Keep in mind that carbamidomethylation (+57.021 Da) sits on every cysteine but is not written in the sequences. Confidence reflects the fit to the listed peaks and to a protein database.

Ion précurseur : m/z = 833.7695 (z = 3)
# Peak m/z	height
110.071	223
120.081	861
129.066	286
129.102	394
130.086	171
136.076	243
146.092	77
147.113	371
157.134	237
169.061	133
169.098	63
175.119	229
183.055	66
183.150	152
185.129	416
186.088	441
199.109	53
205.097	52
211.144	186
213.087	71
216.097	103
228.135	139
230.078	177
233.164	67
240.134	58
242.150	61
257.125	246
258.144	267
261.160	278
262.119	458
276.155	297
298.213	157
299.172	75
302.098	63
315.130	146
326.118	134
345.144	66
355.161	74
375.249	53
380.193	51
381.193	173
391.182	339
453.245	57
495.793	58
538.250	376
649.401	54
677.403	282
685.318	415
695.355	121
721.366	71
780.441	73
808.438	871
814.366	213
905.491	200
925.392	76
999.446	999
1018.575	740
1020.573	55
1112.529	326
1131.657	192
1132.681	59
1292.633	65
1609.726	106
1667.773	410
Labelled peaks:
  999.45 y8
  808.44 b7
  120.08 immonium F
  1018.58 b9
  186.09 int. GQ
  185.13 b2
  685.32 y5
  129.10 y1-H2O
  538.25 y4
  147.11 y1
  391.18 y3
  1112.53 y9
  276.16 y2
  129.07 int. AG
  677.40 b6
  258.14 y2-H2O
  257.13 int. AGQ
  157.13 a2
  110.07 immonium H
  814.37 y6
  905.49 b8
  1131.66 b10
  211.14 int. PL
  130.09 y1-NH3
  298.21 b3
  183.15 int. PL-CO
  315.13 int. GQE
  925.39 y7-NH3
  299.17 int. GQL
  780.44 a7
  242.15 int. QL
  453.25 b8^2
  649.40 a6
  380.19 int. IEH
Possible peptides: {"LAIIEHMPLLAGQLGQEFFDEK": "99%"}
Monoisotopic mass: 2498.2879 Da; Precursor error: -0.5 ppm; Matched intensity: 73%; Backbone bonds with an ion: 15 of 21; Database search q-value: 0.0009; Precursor neutral mass: 2498.287 Da; Residues the ladder does not order: L1-A2, I4-H6, A11-Q13, G15-Q16

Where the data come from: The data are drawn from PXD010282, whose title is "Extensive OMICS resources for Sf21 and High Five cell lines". The study covers Spodoptera frugiperda and Trichoplusia ni. Recorded for this sample: strain: Sf21; material: cells; extract: tryptic peptides, high pH reversed-phase prefractionated; method: MaxQuant Andromeda peak list, HCD FTMS. The sample was digested using trypsin. Processing: isotope clusters collapsed and converted to charge 1; other peaks left as measured.